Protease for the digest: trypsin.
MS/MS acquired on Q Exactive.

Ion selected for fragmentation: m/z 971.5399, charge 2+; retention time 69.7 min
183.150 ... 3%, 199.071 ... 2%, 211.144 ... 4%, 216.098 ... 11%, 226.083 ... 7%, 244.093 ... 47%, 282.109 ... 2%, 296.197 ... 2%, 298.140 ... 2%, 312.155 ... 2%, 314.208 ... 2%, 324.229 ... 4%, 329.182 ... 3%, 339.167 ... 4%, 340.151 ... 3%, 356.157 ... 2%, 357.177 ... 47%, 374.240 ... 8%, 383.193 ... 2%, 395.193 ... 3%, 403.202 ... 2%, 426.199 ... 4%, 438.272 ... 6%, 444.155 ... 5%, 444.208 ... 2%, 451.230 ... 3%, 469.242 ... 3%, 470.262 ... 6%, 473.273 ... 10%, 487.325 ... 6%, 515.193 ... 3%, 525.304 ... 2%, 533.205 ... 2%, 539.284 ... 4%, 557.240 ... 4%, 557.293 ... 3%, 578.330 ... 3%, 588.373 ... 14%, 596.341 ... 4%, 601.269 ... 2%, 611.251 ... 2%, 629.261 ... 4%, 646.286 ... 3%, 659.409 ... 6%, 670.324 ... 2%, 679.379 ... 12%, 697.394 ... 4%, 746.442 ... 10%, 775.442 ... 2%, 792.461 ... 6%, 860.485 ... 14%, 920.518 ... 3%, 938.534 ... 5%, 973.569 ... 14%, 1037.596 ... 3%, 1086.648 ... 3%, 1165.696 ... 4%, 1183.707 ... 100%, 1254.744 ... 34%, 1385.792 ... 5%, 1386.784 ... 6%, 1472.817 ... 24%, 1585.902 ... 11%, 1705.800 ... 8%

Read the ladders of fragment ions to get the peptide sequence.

Neutral precursor mass: 1941.065 Da, from m/z 971.5399 at charge 2+.

With water plus a proton (19.018) as the starting point, the y ladder from the C-terminus reads:
y(n) 374.240: +355.222 = a stretch that the mass alone does not identify
y(n) 487.325: +113.085 = L/I
y(n) 588.373: +101.048 = T
y(n) 659.409: +71.036 = A
y(n) 746.442: +87.033 = S
y(n) 860.485: +114.043 = N
y(n) 973.569: +113.084 = L/I
y(n) 1086.648: +113.079 = L/I
y(n) 1183.707: +97.059 = P
y(n) 1254.744: +71.037 = A
y(n) 1385.792: +131.048 = M
y(n) 1472.817: +87.025 = S
y(n) 1585.902: +113.085 = L/I
Last y ion to whole peptide (MH+): 356.17 = a stretch that the mass alone does not identify

b series, N-terminal end first, starting from the mass of a proton (1.007):
b2 244.093: +243.086 = a gap (could be D + Q, or E + N, or G + W, in either order)
b3 357.177: +113.084 = L/I
b4 470.262: +113.085 = L/I
b5 557.293: +87.031 = S

Together the steps give [gap 243.086]LLSMAPLLNSATL[gap 355.222], with each open stretch written as its mass. Mass does not tell L from I, so L stands for either.

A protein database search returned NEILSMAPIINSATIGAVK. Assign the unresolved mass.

NE accounts for the 243.086 gap (calc. 243.086).
GAVK accounts for the 355.222 gap (calc. 355.222).
Peptide mass: 1941.060 Da (calculated).

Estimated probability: 99%
Fragment assignments: 374.24 -> y4 | 487.33 -> y5 | 588.37 -> y6 | 659.41 -> y7 | 746.44 -> y8 | 860.49 -> y9 | 973.57 -> y10 | 1086.65 -> y11 | 1183.71 -> y12 | 1254.74 -> y13 | 1385.79 -> y14 | 1472.82 -> y15 | 1585.90 -> y16 | 244.09 -> b2 | 357.18 -> b3 | 470.26 -> b4 | 557.29 -> b5 | 1165.70 -> y12-18 | 226.08 -> b2-18 | 339.17 -> b3-18 | 340.15 -> b3-17 | 539.28 -> b5-18 | 670.32 -> b6-18 | 216.10 -> a2 | 329.18 -> a3 | 183.15 -> int(PI-28) | 211.14 -> int(PI) | 296.20 -> int(ILS-18) | 314.21 -> int(ILS) | 324.23 -> int(PII) | 403.20 -> int(LSMA) | 438.27 -> int(PIIN) | 525.30 -> int(PIINS) | 596.34 -> int(PIINSA) | 1386.78 -> y14 iso1